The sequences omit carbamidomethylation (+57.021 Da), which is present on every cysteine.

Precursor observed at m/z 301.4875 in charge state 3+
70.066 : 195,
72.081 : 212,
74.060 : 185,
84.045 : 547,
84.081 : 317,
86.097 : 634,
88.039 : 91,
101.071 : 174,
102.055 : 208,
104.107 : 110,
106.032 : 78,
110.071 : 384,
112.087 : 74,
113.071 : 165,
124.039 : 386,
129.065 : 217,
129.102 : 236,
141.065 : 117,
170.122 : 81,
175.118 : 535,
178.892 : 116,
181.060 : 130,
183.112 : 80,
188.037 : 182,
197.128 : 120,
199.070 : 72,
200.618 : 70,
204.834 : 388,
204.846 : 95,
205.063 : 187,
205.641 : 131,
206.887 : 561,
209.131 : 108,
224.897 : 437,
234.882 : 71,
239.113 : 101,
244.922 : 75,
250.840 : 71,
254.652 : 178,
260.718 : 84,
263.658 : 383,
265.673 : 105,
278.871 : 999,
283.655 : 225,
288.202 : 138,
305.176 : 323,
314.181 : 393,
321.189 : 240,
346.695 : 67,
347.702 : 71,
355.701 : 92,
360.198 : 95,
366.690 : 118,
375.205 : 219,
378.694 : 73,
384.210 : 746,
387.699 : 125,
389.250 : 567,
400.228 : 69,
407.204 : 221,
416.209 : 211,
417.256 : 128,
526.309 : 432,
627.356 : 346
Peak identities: 74.060: immonium T, 86.097: immonium L/I, 101.071: a2, 110.071: immonium H, 112.087: immonium R-17, 129.065: b2, 175.118: y1, 254.652: y4-18^2, 263.658: y4^2, 288.202: y2, 305.176: y5-18^2, 314.181: y5^2, 355.701: y6-64^2, 378.694: y6-18^2, 384.210: y7-64^2, 387.699: y6^2, 389.250: y3, 407.204: y7-18^2, 416.209: y7^2, 526.309: y4, 627.356: y5
Peptide call: AGM(+15.99)THTLR (99%)
Intensity explained: 44% | Cleavages seen: 7 of 7 | Protein match: Large ribosomal subunit protein uL3-like (Rpl3l, E9PWZ3) | Taxon: Mus musculus | Neutral mass: 901.441 Da | Residues whose order the peaks leave open: none

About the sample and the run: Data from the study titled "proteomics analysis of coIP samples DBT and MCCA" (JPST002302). The analysed material came from Mus musculus. Sample details: genotype: wild type; treatment: anti-MCCA antibody pull-down. The peptides result from digestion with trypsin. Measured on Q Exactive (HCD).